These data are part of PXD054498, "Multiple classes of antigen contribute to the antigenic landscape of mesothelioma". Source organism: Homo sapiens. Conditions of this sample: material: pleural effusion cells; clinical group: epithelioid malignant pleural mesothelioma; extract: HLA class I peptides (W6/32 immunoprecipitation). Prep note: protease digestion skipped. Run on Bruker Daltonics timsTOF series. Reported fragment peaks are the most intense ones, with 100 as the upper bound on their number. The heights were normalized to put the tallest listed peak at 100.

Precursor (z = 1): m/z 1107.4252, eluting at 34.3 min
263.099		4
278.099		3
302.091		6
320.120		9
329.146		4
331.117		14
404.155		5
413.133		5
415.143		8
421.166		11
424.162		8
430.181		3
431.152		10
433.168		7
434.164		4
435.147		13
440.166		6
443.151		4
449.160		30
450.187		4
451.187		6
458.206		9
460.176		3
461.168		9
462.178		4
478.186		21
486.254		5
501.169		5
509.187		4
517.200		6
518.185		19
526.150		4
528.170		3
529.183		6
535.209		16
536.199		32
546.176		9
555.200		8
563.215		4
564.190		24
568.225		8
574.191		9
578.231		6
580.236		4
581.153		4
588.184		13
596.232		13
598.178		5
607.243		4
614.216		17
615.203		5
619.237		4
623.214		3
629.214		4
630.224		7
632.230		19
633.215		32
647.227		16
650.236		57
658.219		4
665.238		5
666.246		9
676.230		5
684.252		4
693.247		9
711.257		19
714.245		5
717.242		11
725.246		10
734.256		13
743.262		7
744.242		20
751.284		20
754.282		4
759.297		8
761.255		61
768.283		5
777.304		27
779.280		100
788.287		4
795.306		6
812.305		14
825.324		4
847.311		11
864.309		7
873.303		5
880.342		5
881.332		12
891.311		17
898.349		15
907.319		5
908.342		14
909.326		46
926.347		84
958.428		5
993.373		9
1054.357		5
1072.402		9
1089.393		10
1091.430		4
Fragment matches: y(2) +FY at 329.146 | y(5) +GDE at 630.224 | y(6) +F at 777.304 | y(8) +TD at 993.373 | b(3) +NTD at 331.117 | b(4) +F at 478.186 | b(5) +G at 535.209 | b(6) +D at 650.236 | b(7) +E at 779.280 | b(8) +F at 926.347 | y(4)-18 at 555.200 | y(6)-18 at 759.297 | b(4)-18 at 460.176 | b(4)-17 at 461.168 | b(5)-18 at 517.200 | b(5)-17 at 518.185 | b(6)-18 at 632.230 | b(6)-17 at 633.215 | b(7)-18 at 761.255 | b(8)-18 at 908.342 | b(8)-17 at 909.326 | a(4) at 450.187 | a(7) at 751.284 | a(8) at 898.349 | p-18 at 1089.393 | int DF at 263.099 | int GDE at 302.091 | int DFG at 320.120 | int TDFG at 421.166 | int DFGD at 435.147 | int FGDE at 449.160 | b(4)-17+i at 462.178
Potential peptides:
* NTDFGDEFY	high
Elemental formula: C50H62N10O19; Calculated mass: 1106.4193 Da; Error: -1.2 ppm; Bond coverage: 7 of 8; Source protein: Nuclear factor erythroid 2-related factor 2 (NFE2L2, Q16236); Position in protein: 278-286; Species: Homo sapiens; Residues the ladder does not order: T2-D3